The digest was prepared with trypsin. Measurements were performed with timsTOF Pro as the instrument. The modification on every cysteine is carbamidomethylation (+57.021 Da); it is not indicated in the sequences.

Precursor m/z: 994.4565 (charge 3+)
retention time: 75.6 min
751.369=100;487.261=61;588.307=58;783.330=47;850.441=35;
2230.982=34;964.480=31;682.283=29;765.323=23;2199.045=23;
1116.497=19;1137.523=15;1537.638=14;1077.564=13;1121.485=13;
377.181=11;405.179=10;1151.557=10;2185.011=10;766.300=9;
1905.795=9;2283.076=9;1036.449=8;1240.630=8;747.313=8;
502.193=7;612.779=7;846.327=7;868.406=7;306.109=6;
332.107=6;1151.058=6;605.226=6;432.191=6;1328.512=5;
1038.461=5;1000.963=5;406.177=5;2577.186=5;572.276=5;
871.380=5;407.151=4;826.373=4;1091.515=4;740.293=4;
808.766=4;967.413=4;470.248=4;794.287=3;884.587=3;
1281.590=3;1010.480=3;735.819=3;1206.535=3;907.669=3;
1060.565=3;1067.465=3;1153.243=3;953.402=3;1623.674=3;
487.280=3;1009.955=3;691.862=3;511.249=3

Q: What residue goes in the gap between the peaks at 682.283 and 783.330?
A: The spacing comes out at 101.047. That corresponds to threonine (T), residue mass 101.048.

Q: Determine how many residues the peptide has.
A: 26 residues long.

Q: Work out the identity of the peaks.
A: {"b(3)": 306.109, "internal SED": 332.107, "a(4)": 377.181, "b(4)": 405.179, "internal M[Oxidation]AVN": 432.191, "y(4)": 487.261, "b(5)-NH3": 502.193, "y(5)": 588.307, "b(6)": 682.283, "y(6)": 751.369, "b(7)-H2O": 765.323, "b(7)-NH3": 766.300, "b(7)": 783.330, "y(7)": 850.441, "y(8)": 964.480, "y(17)^2": 1000.963, "b(10)": 1038.461, "y(9)": 1077.564, "y(19)-NH3^2": 1091.515, "b(11)": 1137.523, "b(12)-H2O": 1206.535, "y(10)": 1240.630, "y(19)": 2199.045, "b(20)": 2230.982, "y(20)-NH3": 2283.076, "y(22)": 2577.186}

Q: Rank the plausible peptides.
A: SM[Oxidation]AVNYTPTGVSEDCLYLNVYTPSQR
Conf.: very high, 99%
Runners-up: -

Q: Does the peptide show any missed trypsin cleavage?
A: The peptide contains none.

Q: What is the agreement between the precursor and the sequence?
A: Taking 994.4600 as the calculated m/z, the error equals -3.6 ppm.

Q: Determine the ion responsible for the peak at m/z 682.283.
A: For m/z 682.283, the assignment is b(6): the first 6 residues (SMAVNY), charge 1+.